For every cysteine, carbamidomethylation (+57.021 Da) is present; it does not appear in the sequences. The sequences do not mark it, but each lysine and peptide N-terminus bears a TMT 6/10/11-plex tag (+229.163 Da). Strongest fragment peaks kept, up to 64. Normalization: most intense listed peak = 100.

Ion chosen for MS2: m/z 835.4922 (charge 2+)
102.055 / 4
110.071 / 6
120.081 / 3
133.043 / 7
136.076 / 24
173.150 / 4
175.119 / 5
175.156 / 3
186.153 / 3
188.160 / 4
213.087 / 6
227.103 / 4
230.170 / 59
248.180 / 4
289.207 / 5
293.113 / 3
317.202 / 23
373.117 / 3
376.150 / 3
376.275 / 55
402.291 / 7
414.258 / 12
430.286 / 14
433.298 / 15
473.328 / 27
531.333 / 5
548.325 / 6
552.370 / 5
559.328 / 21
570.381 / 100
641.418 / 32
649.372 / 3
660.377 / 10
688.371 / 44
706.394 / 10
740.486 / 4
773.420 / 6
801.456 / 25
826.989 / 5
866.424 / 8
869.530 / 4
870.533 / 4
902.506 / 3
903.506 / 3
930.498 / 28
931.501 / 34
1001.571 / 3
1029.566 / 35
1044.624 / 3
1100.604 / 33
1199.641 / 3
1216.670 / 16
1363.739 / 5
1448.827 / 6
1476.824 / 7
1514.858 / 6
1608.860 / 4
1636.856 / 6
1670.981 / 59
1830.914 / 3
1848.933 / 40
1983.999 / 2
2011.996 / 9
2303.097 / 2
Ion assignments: 376.275 y1 +K | 473.328 y2 +P | 570.381 y3 +P | 641.418 y4 +A | 740.486 y5 +V | 869.530 y6 +E | 317.202 b1 +S | 430.286 b2 +I | 559.328 b3 +E | 688.371 b4 +E | 801.456 b5 +I | 930.498 b6 +E | 1029.566 b7 +V | 1100.604 b8 +A | 552.370 y3-H2O | 289.207 a1 | 402.291 a2 | 531.333 a3 | 660.377 a4 | 902.506 a6 | 1001.571 a7 | 102.055 imm(E) | 230.170 tag ion | 870.533 y6+i | 903.506 a6+i
Peptide matches:
* SIEEIEVAPPK [confident]
Formula: C70[13C]8H130N14[15N]2O23; Monoisotopic mass: 1668.9704 Da; Precursor error: -0.3 ppm; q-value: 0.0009; Specificity: one end was not made by the enzyme; Residues the ladder does not order: none

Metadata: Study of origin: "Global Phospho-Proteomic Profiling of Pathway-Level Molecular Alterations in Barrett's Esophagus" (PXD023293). The material is from Homo sapiens. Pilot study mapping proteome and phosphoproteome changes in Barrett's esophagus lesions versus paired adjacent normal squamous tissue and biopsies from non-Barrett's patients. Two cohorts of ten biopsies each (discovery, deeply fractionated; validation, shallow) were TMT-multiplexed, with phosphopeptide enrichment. Sample details: material: esophageal biopsy; multiplexed: Barrett's esophagus, paired adjacent normal and non-Barrett's control biopsies. Protease used: trypsin. The peptides were measured on Q Exactive HF-X. Peaks come from MaxQuant's processed lists, in which most multiply charged fragments are given as 1+.